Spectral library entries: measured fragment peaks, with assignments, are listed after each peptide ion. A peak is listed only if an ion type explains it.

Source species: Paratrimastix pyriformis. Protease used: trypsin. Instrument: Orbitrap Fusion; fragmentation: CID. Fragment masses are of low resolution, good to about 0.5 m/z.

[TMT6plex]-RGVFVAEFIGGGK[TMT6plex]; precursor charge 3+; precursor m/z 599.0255
376.26 8 y1
433.37 8 y2
490.32 29 y3
491.20 2 y3+i
494.84 38 b7(2+)
547.31 100 y4
548.33 12 y4+i
568.40 88 b8(2+)
624.94 79 b9(2+)
653.44 30 b10(2+)
660.45 14 y5
661.53 6 y5+i
681.87 11 b11(2+)
788.43 3 b5
807.39 10 y6
859.51 4 b6
988.75 8 b7
1135.68 10 b8
1136.66 2 b8+i
P(correct): 99%

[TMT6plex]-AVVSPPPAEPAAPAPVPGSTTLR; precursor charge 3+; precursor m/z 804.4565
400.27 3 b2
499.35 10 b3
500.40 3 b3+i
539.58 58 b9(2+) or y11-18(2+)
548.29 45 y11(2+)
583.77 10 y12(2+)
586.40 22 b4
587.80 22 b10(2+)
623.58 51 b11(2+)
658.82 92 b12(2+)
668.10 76 y14(2+)
731.42 47 y7
743.34 16 b14(2+)
927.55 26 y9
948.63 6 b8
998.54 5 y10
1077.72 65 b9
1078.83 44 b9+i
1095.70 100 y11
1096.83 80 y11+i
1166.74 5 y12
1167.61 3 y12+i
1245.76 4 b11
P(correct): 99%

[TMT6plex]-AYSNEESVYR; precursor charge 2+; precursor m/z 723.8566
273.24 9 a1
301.21 11 b1
321.20 18 y2-17
436.38 5 a2
437.31 4 y3
524.25 49 y4
551.55 11 b3
637.42 10 a4
653.33 42 y5
714.98 100 precursor-18(2+)
766.49 6 a5
782.50 11 y6
794.46 24 b5
879.53 6 y7-17
923.47 50 b6
983.54 21 y8
1010.37 16 b7
1091.60 8 b8-18
1109.61 34 b8
1146.60 35 y9
1244.60 5 a9
1272.78 33 b9
P(correct): 99%